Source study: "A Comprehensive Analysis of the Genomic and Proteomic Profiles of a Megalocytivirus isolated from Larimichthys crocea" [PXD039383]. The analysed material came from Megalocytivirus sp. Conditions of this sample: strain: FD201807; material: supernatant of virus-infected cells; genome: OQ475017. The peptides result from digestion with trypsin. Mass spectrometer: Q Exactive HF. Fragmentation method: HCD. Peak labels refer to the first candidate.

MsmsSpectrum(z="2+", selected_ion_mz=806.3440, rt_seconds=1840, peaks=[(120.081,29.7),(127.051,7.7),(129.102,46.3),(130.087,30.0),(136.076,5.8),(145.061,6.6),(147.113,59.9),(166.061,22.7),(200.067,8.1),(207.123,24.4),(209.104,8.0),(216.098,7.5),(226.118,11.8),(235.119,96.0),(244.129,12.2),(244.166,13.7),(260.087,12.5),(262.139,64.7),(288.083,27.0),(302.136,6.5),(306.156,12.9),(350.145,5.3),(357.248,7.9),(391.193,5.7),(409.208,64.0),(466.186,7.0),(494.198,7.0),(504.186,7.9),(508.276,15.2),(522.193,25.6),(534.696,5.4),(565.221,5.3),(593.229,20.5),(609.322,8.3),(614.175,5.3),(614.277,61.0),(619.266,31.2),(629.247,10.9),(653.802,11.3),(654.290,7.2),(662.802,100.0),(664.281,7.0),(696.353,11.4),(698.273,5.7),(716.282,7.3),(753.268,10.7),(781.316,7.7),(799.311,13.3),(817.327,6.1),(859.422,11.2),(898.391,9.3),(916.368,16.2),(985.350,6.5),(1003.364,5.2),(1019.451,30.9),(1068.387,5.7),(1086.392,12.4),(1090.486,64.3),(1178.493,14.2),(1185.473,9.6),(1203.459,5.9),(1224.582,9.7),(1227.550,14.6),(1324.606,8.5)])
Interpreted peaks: 120.081 [Imm-F] | 129.102 [y1-H2O] | 130.087 [y1-NH3] | 136.076 [Imm-Y] | 147.113 [y1] | 207.123 [int(PH-CO)] | 209.104 [int(HA)] | 235.119 [int(PH)] | 244.129 [y2-H2O] | 260.087 [a2] | 262.139 [y2] | 288.083 [b2] | 306.156 [int(PHA)] | 391.193 [y3-H2O] | 409.208 [y3] | 466.186 [int(PHAC[Carbamidomethyl])] | 494.198 [a4] | 504.186 [b4-H2O] | 508.276 [y4] | 522.193 [b4] | 593.229 [b5] | 609.322 [y5] | 614.277 [y10 2+] | 629.247 [int(PHAC[Carbamidomethyl]Y)] | 653.802 [y11-H2O 2+] | 654.290 [y11-NH3 2+] | 662.802 [y11 2+] | 696.353 [y6] | 716.282 [int(PHAC[Carbamidomethyl]YS)] | 753.268 [b6] | 859.422 [y7] | 985.350 [b8-H2O] | 1003.364 [b8] | 1019.451 [y8] | 1086.392 [b9-H2O] | 1090.486 [y9] | 1185.473 [b10-H2O] | 1203.459 [b10] | 1227.550 [y10] | 1324.606 [y11]
Candidate: DD[Carbamidomethyl]PHAC[Carbamidomethyl]YSTVFDK, probability 35%; else D[Carbamidomethyl]DPHAC[Carbamidomethyl]YSTVFDK, probability 25%; else [Carbamidomethyl]-DDPHAC[Carbamidomethyl]YSTVFDK, probability 15%
Too few site-determining ions to place the modification firmly.